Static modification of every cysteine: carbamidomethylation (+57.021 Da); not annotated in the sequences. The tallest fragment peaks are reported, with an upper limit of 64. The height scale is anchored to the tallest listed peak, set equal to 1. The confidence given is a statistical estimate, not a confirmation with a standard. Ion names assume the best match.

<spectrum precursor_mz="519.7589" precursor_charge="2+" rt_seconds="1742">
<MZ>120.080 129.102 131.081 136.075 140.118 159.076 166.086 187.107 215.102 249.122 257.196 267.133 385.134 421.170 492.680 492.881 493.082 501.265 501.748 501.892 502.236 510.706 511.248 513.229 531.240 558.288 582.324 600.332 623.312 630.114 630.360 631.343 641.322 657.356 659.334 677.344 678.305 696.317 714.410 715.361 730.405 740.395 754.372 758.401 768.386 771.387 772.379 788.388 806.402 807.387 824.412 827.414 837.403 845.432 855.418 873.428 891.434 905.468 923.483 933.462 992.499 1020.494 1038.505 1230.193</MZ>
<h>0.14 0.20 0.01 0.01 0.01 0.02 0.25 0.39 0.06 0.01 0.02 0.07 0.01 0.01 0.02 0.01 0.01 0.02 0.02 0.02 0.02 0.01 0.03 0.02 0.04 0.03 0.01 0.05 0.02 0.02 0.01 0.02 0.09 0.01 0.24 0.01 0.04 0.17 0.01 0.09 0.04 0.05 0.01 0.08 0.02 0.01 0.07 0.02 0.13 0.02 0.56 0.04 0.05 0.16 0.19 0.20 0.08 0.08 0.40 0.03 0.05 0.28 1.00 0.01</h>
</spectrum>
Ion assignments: 120.08 = imm(F); 131.08 = internal GT-CO; 159.08 = internal GT; 166.09 = y(1); 187.11 = a(2); 215.10 = b(2); 249.12 = y(2)-H2O; 257.20 = internal KK; 267.13 = y(2); 421.17 = y(4)-H2O; 501.27 = internal KKED; 511.25 = prec-NH3++; 582.32 = b(5)-H2O; 600.33 = b(5); 678.31 = y(6)-H2O; 696.32 = y(6); 715.36 = b(6); 754.37 = b(7)-H2O; 772.38 = b(7); 806.40 = y(7)-H2O; 807.39 = y(7)-NH3; 824.41 = y(7); 845.43 = a(8); 855.42 = b(8)-H2O; 873.43 = b(8); 905.47 = y(8)-H2O; 923.48 = y(8); 1038.51 = prec
Best candidate: DVKKEDGTF 0.99
Modifications: none | Calculated monoisotopic mass: 1037.5029 Da | Cleavages seen: 7 of 8

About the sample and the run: Experimental condition: organism: Homo sapiens infected with Mycobacterium bovis BCG; strain: THP-1; material: macrophage-like cells (PMA-differentiated); treatment: infection with BCG-GFP; extract: HLA class I-bound peptides (W6/32 immunoprecipitation); fraction: pooled odd HPLC fractions. Keep in mind that nobody digested this sample with a protease before measuring it. MS instrument: Orbitrap Fusion Lumos.